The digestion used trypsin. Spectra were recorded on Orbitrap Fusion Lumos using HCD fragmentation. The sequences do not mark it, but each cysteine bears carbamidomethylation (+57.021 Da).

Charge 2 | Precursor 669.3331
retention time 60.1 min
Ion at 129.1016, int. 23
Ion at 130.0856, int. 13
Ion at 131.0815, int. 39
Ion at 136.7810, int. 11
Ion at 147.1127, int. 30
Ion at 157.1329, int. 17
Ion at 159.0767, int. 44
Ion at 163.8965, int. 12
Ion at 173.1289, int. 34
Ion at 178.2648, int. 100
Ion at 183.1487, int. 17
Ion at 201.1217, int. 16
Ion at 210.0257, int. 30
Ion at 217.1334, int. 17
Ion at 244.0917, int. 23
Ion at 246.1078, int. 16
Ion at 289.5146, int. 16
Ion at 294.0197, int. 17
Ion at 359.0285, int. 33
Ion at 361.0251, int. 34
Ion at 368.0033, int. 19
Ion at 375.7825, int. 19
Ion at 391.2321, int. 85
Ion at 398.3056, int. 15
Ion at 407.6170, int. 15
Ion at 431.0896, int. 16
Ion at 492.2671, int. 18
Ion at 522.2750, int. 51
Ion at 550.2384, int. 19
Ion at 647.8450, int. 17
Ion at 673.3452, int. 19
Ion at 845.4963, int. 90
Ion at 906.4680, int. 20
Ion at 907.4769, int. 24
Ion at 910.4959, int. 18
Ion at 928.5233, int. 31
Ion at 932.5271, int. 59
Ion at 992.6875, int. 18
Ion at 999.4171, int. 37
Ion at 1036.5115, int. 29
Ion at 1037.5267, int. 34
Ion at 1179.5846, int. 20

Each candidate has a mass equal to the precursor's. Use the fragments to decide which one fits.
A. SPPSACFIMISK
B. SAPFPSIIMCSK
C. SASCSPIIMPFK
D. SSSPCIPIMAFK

The answer is C.

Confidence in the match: 99%
Fragment assignments:
mz,ion
129.1016,y(1)-H2O
130.0856,y(1)-NH3
131.0815,a(2)
147.1127,y(1)
159.0767,b(2)
246.1078,b(3)
391.2321,y(3)
522.2750,y(4)
845.4963,y(7)
932.5271,y(8)
1179.5846,y(10)